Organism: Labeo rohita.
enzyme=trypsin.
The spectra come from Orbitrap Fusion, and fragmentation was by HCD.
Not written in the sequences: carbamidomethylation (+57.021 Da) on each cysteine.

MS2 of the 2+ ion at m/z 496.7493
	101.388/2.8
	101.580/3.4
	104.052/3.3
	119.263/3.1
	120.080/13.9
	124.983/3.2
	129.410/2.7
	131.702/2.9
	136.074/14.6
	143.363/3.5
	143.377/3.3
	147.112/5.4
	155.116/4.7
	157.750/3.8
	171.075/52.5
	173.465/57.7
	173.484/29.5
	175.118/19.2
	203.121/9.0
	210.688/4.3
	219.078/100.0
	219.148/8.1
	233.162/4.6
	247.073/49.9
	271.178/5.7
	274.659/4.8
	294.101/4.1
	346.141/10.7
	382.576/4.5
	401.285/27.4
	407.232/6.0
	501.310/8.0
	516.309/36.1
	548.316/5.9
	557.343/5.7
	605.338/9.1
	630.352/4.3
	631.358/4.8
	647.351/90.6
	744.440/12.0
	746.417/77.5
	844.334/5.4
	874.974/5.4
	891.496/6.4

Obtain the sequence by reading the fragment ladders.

Precursor record: m/z 496.7493 | charge 2+ | neutral mass 991.484 Da.

Take water plus a proton (19.018) as the start and read the y series from the C-terminus:
y1 175.118: +156.100 = R
y3 401.285: +226.167 = tentatively L/I + L/I
y4 516.309: +115.024 = D
y5 647.351: +131.042 = M
y6 746.417: +99.066 = V
End of the y ladder to MH+: 246.07 = maybe D + M; order not shown

The b ions, taken from the N-terminus, build up from a proton (1.007):
b2 247.073: +246.066 = maybe D + M; order not shown
b3 346.141: +99.068 = V

What the steps support is <246.066>VMD<226.167>R; they leave the rest open.

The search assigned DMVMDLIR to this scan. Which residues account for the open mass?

DM weighs 246.067, for the gap of 246.066.
LI weighs 226.168, for the gap of 226.167.
Total: 991.483 Da calculated, 991.484 Da from the precursor.

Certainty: secure, 99%
Fragment matches:
* 175.12 = y1+
* 401.29 = y3+
* 516.31 = y4+
* 647.35 = y5+
* 746.42 = y6+
* 247.07 = b2+
* 346.14 = b3+
* 271.18 = y2-NH3+
* 219.08 = a2+
* 104.05 = imm(M)